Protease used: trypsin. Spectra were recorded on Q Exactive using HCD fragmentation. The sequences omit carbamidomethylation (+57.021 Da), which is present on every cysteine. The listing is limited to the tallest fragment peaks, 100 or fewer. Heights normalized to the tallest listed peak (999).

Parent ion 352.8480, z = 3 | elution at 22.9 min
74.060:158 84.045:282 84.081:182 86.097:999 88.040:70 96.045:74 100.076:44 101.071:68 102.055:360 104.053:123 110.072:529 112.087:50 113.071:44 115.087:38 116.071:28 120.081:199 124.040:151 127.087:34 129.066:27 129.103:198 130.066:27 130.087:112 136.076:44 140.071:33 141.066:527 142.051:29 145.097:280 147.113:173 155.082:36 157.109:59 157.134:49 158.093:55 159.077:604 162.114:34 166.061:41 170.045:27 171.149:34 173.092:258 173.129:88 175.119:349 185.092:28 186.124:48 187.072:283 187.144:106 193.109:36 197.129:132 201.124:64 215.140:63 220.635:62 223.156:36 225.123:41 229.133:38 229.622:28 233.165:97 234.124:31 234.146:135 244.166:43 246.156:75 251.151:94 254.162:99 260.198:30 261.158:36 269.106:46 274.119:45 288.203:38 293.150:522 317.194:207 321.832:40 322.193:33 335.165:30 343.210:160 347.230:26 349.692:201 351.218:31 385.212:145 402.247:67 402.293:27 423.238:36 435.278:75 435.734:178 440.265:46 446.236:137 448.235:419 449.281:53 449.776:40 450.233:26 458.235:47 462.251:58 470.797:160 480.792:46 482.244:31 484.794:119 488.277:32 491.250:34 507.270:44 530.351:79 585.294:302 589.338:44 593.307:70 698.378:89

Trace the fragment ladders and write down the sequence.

Precursor neutral mass is 1055.522 Da (m/z 352.8480, charge state 3+).

y-ion series, C-terminus onward, starting at 19.018 (water plus a proton):
y1 175.119: +156.101 = R
y2 246.156: +71.037 = A
y3 317.194: +71.038 = A
y4 448.235: +131.041 = M
y5 585.294: +137.059 = H
y6 698.378: +113.084 = L/I
From the final y ion to the full peptide (MH+): 358.15 = an unread stretch

Reading, N- to C-terminus: <358.15>LHMAAR (unresolved stretches are given as masses). L = Leu or Ile.

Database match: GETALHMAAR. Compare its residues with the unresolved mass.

358.15 Da is GETA, whose residues add up to 358.149.
Whole peptide: calculated 1055.518 Da, measured 1055.522.

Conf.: 0.99
Interpreted peaks: 175.119 = y1; 246.156 = y2; 317.194 = y3; 448.235 = y4; 585.294 = y5; 293.150 = y5 2+; 698.378 = y6; 349.692 = y6 2+; 385.212 = y7 2+; 435.734 = y8 2+; 187.072 = b2; 157.109 = y1-H2O; 158.093 = y1-NH3; 229.133 = y2-NH3; 491.250 = y9-H2O 2+; 159.077 = a2; 145.097 = int(TA-CO); 155.082 = int(TA-H2O); 173.092 = int(TA); 223.156 = int(LH-CO); 251.151 = int(LH); 269.106 = int(HM); 423.238 = int(TALH); 74.060 = immonium T; 84.045 = immonium E-H2O; 86.097 = immonium L/I; 102.055 = immonium E; 104.053 = immonium M; 110.072 = immonium H; 112.087 = immonium R-NH3